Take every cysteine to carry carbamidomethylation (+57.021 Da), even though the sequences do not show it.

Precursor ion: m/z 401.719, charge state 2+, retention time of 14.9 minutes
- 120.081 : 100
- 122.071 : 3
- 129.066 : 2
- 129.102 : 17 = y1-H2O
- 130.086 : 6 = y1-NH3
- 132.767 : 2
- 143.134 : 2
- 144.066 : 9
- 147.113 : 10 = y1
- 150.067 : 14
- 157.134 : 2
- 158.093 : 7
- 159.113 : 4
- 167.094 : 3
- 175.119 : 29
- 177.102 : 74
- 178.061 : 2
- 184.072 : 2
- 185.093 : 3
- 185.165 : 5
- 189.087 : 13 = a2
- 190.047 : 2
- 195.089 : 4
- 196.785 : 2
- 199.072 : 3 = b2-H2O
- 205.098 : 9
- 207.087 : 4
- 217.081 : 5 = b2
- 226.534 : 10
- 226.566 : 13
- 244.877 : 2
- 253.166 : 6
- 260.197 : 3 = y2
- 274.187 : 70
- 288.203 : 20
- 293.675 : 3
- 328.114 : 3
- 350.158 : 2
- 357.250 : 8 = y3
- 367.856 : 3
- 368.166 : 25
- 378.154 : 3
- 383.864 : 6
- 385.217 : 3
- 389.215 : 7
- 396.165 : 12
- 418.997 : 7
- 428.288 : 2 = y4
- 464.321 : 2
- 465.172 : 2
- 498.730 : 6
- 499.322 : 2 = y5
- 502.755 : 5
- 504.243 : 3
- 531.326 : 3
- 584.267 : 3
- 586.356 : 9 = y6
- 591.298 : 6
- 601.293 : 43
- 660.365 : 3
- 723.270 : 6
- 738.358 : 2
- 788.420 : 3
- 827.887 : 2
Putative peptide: DTSAAPIK [0.90]
Mods: none | Elemental formula: C34H59N9O13 | Calculated monoisotopic mass: 801.4232 Da | Intensity explained: 12% | Cleavages seen: 6 of 7 | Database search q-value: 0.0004 | From protein: Uncharacterized protein (FOMPIDRAFT_1021392, S8ERL5) | Protein positions: 55-62
Probably mixed in: GFGGSGHPDDVR, 3+, precursor 400.85. Ions: y1 175.119, b2 205.098, y2 274.187, y3 389.215, y4 504.243, y5 601.293, y6 738.358

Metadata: organism=Fomitopsis pinicola. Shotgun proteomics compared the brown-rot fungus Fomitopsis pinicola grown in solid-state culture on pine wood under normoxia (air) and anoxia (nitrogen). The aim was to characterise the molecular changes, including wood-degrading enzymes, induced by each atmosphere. The proteins had been digested by trypsin. Source instrument: Orbitrap Exploris 480.